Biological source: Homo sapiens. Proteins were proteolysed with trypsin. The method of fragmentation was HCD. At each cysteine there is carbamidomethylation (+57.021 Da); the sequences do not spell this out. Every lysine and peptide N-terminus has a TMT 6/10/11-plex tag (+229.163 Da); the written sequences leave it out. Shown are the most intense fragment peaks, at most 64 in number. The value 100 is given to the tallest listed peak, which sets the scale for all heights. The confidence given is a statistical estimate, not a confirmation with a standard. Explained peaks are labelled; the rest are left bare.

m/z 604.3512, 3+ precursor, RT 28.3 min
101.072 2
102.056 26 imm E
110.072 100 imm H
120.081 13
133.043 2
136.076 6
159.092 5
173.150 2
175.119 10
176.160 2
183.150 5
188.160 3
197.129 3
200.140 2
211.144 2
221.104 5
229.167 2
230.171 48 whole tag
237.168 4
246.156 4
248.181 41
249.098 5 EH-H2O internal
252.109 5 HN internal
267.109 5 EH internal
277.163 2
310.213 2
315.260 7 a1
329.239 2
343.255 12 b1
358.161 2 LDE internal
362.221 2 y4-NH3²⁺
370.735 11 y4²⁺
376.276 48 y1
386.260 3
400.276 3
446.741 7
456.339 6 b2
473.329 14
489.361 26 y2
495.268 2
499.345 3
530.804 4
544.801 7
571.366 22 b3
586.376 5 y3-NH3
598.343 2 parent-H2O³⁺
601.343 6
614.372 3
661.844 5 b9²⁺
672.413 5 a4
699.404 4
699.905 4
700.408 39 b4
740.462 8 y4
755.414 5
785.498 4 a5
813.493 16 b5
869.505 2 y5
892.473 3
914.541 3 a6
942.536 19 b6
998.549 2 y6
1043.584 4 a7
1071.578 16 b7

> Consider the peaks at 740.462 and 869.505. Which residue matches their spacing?
They sit 129.043 apart, and that matches glutamate (E) (residue mass 129.043).

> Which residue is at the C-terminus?
Lysine, i.e. K.

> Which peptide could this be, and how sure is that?
ILDEIEEHNIK - near certain, 99%

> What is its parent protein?
Septin-2 (SEPTIN2, Q15019), residues 199 to 209.

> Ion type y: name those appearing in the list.
y1, y2, y4, y5 and y6.

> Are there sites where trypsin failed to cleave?
None.

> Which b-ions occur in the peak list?
b1, b2, b3, b4, b5, b6, b7 and b9.